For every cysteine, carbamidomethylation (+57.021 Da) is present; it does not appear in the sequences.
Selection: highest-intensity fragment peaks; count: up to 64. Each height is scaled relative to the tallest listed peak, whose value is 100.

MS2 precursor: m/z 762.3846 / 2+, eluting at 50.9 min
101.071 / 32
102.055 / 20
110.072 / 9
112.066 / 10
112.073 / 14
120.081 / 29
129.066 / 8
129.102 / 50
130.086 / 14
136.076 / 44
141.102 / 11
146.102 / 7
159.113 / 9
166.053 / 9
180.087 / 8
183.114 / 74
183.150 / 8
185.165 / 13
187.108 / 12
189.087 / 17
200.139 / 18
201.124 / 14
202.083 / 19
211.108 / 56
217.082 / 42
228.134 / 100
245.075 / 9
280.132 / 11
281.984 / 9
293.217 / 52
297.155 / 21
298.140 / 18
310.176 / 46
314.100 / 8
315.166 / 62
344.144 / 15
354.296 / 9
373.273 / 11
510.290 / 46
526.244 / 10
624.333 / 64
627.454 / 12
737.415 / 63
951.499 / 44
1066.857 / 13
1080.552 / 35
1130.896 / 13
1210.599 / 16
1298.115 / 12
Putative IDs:
- LNSEEDVLNSLYK - 0.99
Modifications: none
Chemical formula: C66H106N16O25
Calculated monoisotopic mass: 1522.7515 Da
Precursor mass error: +2.1 ppm
Explained intensity: 72%
Bonds covered: 8 of 12
From protein: Signal recognition particle-docking protein sY (sY, S6A4H6)
Observed mass: 1522.755 Da
Order taken from the database: L1-N2, D6-V7, S10-L11, Y12-K13
Fragment ions: 310.176 is y2, 510.290 is y4, 624.333 is y5, 737.415 is y6, 951.499 is y8, 1080.552 is y9, 228.134 is b2, 315.166 is b3, 129.102 is y1-H2O, 130.086 is y1-NH3, 211.108 is b2-NH3, 297.155 is b3-H2O, 298.140 is b3-NH3, 200.139 is a2, 183.114 is int SL-H2O, 189.087 is int SE-CO, 201.124 is int SL, 202.083 is int NS, 217.082 is int SE, 245.075 is int ED, 344.144 is int EDV, 102.055 is Imm-E, 136.076 is Imm-Y

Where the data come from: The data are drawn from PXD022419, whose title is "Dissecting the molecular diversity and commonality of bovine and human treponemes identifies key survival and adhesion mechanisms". Sample details: organism: Treponema pedis; material: cell pellet. Digest: trypsin. Instrument of acquisition: Q Exactive.